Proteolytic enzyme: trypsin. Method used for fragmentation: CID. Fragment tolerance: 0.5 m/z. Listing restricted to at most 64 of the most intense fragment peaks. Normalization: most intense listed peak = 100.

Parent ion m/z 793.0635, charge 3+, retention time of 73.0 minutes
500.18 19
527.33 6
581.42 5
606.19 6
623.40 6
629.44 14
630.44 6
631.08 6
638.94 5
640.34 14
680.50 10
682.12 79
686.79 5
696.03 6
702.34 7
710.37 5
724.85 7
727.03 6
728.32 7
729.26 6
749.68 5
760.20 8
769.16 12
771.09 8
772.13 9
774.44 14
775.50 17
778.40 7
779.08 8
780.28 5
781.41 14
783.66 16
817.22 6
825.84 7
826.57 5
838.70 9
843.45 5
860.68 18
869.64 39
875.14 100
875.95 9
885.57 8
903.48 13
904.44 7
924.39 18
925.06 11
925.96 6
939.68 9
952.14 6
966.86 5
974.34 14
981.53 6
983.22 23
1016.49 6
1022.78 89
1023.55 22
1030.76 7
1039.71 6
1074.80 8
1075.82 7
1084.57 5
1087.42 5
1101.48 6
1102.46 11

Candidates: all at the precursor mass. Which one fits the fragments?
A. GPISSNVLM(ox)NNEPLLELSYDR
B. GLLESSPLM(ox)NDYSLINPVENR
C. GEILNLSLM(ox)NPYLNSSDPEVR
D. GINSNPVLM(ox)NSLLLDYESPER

GEILNLSLM(ox)NPYLNSSDPEVR, labeled C. Match counts for b and y ions: 0 for A, 4 for B, 16 for C and 2 for D.

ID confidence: 99%
Peak identities: 500.18 y4, 702.34 y6 +SD, 903.48 y8 +NS, 1016.49 y9 +L, 638.94 y11++ +PY, 769.16 y13++ +M(ox)N, 825.84 y14++ +L, 869.64 y15++ +S, 983.22 y17++ +NL, 1039.71 y18++ +L, 527.33 b5, 640.34 b6 +L, 1101.48 b10, 838.70 b15++, 939.68 b17++ +SD, 1102.46 b20++ +PEV, 710.37 b7-NH3, 904.44 y8 isotope